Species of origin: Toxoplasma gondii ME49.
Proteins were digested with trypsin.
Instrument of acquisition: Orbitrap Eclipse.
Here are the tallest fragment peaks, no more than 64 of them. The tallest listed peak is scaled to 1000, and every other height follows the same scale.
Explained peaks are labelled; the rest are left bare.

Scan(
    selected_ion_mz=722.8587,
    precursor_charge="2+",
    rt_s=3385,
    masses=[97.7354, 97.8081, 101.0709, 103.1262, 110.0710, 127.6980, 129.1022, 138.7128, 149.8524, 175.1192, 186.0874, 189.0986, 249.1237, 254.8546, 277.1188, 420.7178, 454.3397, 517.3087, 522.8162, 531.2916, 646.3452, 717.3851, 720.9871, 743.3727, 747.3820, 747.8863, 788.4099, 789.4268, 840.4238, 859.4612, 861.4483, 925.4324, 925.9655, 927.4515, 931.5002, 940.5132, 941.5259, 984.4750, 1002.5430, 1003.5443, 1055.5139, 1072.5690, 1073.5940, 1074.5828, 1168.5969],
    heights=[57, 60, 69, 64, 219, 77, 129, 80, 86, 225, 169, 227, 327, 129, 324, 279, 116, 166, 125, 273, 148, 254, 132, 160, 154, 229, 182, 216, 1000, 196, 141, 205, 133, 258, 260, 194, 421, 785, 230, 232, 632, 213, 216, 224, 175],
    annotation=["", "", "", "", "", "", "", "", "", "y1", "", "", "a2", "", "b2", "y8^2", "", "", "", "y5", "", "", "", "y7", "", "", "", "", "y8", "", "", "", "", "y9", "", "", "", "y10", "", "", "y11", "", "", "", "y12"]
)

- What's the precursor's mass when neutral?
  M = (m/z − 1.00728) × 2 = 1443.703 Da.

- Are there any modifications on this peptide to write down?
  The answer is no.

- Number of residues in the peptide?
  Residue count: 14.

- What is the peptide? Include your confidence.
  {"EFLAGSPPDAVGER": 0.99}

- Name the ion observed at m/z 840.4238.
  The annotation at m/z 840.4238 is y8, which stands for the last 8 residues (PPDAVGER), charge 1+.

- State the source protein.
  Uncharacterized protein (TGME49_299250, A0A125YUL4), residues 390 to 403.

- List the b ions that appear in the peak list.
  b2.

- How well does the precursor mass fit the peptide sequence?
  The calculated m/z comes out at 722.8570, for an error of +2.4 ppm.